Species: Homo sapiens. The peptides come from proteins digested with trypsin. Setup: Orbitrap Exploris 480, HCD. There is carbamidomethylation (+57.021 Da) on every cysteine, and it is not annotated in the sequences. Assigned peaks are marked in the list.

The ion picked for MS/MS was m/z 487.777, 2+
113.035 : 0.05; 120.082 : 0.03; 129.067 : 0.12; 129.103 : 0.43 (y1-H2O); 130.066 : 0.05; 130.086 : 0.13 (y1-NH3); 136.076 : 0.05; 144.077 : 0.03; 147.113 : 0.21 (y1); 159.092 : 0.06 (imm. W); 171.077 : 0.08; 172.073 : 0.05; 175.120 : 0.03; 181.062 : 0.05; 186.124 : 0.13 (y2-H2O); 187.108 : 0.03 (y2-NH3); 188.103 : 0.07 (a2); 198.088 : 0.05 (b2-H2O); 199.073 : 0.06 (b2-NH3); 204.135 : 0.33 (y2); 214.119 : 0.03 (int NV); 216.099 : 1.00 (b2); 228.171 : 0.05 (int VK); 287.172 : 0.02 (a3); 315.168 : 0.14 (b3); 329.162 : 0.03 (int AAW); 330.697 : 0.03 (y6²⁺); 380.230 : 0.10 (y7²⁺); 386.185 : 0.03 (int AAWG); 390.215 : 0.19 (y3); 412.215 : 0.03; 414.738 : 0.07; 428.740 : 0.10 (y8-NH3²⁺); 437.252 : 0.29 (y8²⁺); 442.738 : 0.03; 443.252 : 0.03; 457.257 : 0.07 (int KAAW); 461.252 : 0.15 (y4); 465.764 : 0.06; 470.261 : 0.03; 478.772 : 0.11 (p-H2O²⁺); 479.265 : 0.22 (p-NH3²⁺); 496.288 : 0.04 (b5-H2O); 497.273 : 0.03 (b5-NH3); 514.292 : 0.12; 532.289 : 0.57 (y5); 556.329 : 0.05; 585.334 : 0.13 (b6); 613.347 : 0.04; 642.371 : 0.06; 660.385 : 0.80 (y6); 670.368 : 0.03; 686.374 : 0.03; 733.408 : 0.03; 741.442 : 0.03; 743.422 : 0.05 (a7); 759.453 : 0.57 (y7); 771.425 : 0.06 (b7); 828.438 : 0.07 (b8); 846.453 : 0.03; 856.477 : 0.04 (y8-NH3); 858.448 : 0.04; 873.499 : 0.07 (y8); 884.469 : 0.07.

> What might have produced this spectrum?
TNVKAAWGK (0.99)

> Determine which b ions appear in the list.
b2, b3, b6, b7 and b8.